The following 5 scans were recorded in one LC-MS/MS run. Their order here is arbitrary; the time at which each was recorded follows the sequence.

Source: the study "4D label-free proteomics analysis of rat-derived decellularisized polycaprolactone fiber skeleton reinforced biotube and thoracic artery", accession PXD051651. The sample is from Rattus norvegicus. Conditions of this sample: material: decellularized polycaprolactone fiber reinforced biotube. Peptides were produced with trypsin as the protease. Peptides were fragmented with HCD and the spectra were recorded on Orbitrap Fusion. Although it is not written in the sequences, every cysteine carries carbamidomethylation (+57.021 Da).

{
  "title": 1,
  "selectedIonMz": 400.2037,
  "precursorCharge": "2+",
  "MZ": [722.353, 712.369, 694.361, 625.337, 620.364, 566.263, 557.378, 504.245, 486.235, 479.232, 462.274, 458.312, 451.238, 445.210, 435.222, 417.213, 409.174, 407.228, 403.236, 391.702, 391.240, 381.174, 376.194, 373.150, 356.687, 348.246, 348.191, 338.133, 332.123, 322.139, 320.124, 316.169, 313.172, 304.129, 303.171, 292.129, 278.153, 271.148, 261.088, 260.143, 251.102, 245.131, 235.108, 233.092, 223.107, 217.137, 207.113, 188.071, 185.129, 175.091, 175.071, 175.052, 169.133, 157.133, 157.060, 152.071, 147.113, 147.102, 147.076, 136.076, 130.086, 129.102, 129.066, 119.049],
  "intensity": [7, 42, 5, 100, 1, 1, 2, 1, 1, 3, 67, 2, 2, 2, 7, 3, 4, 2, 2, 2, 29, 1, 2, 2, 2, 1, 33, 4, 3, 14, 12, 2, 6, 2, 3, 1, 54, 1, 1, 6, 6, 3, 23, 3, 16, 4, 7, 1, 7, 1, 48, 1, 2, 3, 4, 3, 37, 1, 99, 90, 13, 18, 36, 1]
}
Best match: SSYALMK [0.99]
Peaks accounted for: 129.10 [y1-H2O], 130.09 [y1-NH3], 136.08 [imm Y], 147.08 [a2], 147.11 [y1], 157.06 [b2-H2O], 157.13 [int(AL-CO)], 175.07 [b2], 185.13 [int(AL)], 207.11 [int(YA-CO)], 217.14 [int(LM-CO)], 223.11 [int(SY-CO)], 233.09 [int(SY-H2O)], 235.11 [int(YA)], 245.13 [int(LM)], 251.10 [int(SY)], 260.14 [y2-H2O], 278.15 [y2], 304.13 [int(SYA-H2O)], 313.17 [y5²⁺], 316.17 [int(ALM)], 320.12 [b3-H2O], 322.14 [int(SYA)], 338.13 [b3], 348.19 [int(YAL)], 356.69 [y6²⁺], 381.17 [a4], 391.24 [y3], 409.17 [b4], 435.22 [int(SYAL)], 462.27 [y4], 479.23 [int(YALM)], 504.25 [b5-H2O], 625.34 [y5], 694.36 [y6-H2O], 712.37 [y6]
Eluted at 15.3 min

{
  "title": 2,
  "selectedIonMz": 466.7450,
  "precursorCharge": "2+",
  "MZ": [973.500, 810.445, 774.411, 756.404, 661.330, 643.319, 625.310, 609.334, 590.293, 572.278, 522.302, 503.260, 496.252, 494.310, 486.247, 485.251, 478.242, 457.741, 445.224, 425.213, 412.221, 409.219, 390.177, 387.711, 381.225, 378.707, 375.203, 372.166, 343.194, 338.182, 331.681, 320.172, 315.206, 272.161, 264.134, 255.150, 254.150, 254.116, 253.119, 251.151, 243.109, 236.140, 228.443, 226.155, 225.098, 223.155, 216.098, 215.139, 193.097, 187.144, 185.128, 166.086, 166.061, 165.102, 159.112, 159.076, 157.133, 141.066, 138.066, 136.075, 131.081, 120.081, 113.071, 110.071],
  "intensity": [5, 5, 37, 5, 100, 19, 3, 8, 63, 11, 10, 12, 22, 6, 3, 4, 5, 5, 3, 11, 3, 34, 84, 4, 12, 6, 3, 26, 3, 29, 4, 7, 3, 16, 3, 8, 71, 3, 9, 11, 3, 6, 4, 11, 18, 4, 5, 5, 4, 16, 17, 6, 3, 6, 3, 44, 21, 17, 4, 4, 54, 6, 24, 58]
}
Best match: GTLASIHSF [0.99]
Peaks accounted for: 110.07 [imm H], 120.08 [imm F], 131.08 [a2], 141.07 [b2-H2O], 157.13 [int(LA-CO)], 159.08 [b2], 166.09 [y1], 185.13 [int(LA)], 187.14 [int(TL-CO)], 215.14 [int(TL)], 223.16 [int(IH-CO)], 225.10 [int(HS)], 251.15 [int(IH)], 253.12 [y2], 254.15 [b3-H2O], 272.16 [b3], 320.17 [int(SIH-H2O)], 331.68 [b7-H2O²⁺], 338.18 [int(SIH)], 343.19 [b4], 372.17 [y3-H2O], 375.20 [b8-H2O²⁺], 378.71 [y7-H2O²⁺], 387.71 [y7²⁺], 390.18 [y3], 409.22 [int(ASIH)], 412.22 [b5-H2O], 425.21 [int(SIHS)], 457.74 [precursor-H2O²⁺], 485.25 [y4-H2O], 503.26 [y4], 572.28 [y5-H2O], 590.29 [y5], 643.32 [y6-H2O], 661.33 [y6], 756.40 [y7-H2O], 774.41 [y7]
Eluted at 41.4 min

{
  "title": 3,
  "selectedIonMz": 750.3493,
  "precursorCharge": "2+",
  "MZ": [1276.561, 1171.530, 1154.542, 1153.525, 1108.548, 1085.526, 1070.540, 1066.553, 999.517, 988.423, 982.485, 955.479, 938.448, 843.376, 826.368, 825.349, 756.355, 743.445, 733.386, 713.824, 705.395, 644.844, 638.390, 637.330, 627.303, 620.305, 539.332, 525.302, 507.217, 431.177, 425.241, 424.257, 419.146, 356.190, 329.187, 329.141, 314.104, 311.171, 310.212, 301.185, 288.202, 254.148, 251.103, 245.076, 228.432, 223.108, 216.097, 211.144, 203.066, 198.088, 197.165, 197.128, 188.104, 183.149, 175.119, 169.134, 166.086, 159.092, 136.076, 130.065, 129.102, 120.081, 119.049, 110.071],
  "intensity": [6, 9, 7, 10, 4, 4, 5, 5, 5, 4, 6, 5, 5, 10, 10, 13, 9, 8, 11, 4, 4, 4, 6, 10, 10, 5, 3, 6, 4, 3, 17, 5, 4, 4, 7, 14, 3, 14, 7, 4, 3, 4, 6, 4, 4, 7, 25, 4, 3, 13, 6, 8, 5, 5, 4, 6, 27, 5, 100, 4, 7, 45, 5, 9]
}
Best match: NTLPVLDSDESYF [0.99]
Peaks accounted for: 120.08 [imm F], 136.08 [imm Y], 166.09 [y1], 169.13 [int(PV-CO)], 183.15 [int(LP-CO)], 188.10 [a2], 197.13 [int(PV)], 198.09 [b2-H2O], 203.07 [int(DS)], 211.14 [int(LP)], 216.10 [b2], 223.11 [int(SY-CO)], 245.08 [int(DE)], 251.10 [int(SY)], 301.19 [a3], 310.21 [int(LPV)], 311.17 [b3-H2O], 329.19 [b3], 425.24 [int(PVLD)], 431.18 [int(LDSD)], 525.30 [b5], 627.30 [int(PVLDSD)], 638.39 [b6], 938.45 [b9-NH3], 955.48 [b9], 1153.53 [b11-H2O], 1154.54 [b11-NH3], 1171.53 [b11]
Eluted at 82.4 min

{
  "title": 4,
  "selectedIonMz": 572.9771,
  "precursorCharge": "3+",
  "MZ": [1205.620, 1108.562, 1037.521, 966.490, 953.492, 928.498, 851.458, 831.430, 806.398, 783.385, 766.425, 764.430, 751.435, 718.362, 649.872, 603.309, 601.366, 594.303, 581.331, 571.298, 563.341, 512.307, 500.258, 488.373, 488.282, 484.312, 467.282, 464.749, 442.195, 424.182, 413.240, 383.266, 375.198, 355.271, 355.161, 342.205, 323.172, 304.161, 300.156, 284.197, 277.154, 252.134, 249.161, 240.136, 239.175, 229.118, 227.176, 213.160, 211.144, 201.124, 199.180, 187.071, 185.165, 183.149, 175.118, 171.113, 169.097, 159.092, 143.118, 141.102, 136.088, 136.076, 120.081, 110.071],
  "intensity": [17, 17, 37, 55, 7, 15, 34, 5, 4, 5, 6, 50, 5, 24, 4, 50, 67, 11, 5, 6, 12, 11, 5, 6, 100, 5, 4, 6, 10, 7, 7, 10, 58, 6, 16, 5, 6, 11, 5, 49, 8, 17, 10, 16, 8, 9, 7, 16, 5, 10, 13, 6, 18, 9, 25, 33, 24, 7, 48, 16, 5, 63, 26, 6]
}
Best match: GLLVEPAAN[+0.9840]SYLLAER [0.99]
Peaks accounted for: 136.08 [imm Y], 141.10 [int(PA-CO)], 143.12 [a2], 169.10 [int(PA)], 171.11 [b2], 175.12 [y1], 185.17 [int(LV-CO)], 187.07 [int(AN[+0.9840])], 199.18 [int(LL-CO)], 201.12 [int(VE-CO)], 213.16 [int(LV)], 227.18 [int(LL)], 229.12 [int(VE)], 240.14 [int(PAA)], 249.16 [int(YL-CO)], 277.15 [int(YL)], 284.20 [b3], 304.16 [y2], 342.21 [int(LVE)], 355.16 [int(PAAN[+0.9840])], 355.27 [a4], 375.20 [y3], 383.27 [b4], 442.20 [int(PAAN[+0.9840]S)], 484.31 [a5], 488.28 [y4], 512.31 [b5], 594.30 [y11-H2O²⁺], 601.37 [y5], 603.31 [y11²⁺], 751.44 [b8], 764.43 [y6], 851.46 [y7], 953.49 [b10], 966.49 [y8], 1037.52 [y9], 1108.56 [y10], 1205.62 [y11]
Eluted at 76.9 min

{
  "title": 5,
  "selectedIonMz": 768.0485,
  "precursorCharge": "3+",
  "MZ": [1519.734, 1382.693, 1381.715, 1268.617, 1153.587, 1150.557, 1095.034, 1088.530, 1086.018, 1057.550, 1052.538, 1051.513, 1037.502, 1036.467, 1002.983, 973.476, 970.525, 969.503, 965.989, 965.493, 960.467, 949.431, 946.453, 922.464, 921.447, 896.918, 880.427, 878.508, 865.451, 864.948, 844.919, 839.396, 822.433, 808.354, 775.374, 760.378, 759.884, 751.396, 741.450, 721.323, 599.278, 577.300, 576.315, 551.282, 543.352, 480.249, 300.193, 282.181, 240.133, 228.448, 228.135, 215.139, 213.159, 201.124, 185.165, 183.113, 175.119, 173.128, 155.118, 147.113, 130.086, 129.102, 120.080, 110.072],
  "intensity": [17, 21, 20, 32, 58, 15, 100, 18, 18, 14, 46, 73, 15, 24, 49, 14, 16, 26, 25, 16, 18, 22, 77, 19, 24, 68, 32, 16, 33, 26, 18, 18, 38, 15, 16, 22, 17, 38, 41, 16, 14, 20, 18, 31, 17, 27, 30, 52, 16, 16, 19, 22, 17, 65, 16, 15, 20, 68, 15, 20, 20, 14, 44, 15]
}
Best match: LSGDSNPLHIDPSFASIAGFEK [0.99]
Peaks accounted for: 110.07 [imm H], 120.08 [imm F], 129.10 [y1-H2O], 130.09 [y1-NH3], 147.11 [y1], 173.13 [a2], 183.11 [b2-H2O], 201.12 [b2], 240.13 [b3-H2O], 480.25 [y4], 551.28 [y5], 576.32 [int(PLHID)], 577.30 [y11²⁺], 751.40 [y7], 759.88 [y14²⁺], 822.43 [y8], 864.95 [y16²⁺], 865.45 [y16²⁺ iso1], 921.45 [b9], 965.49 [y18²⁺], 965.99 [y18²⁺ iso1], 969.50 [y9], 1051.51 [y20²⁺], 1086.02 [y21-H2O²⁺], 1095.03 [y21²⁺], 1153.59 [y11], 1268.62 [y12], 1381.72 [y13]
Eluted at 82.0 min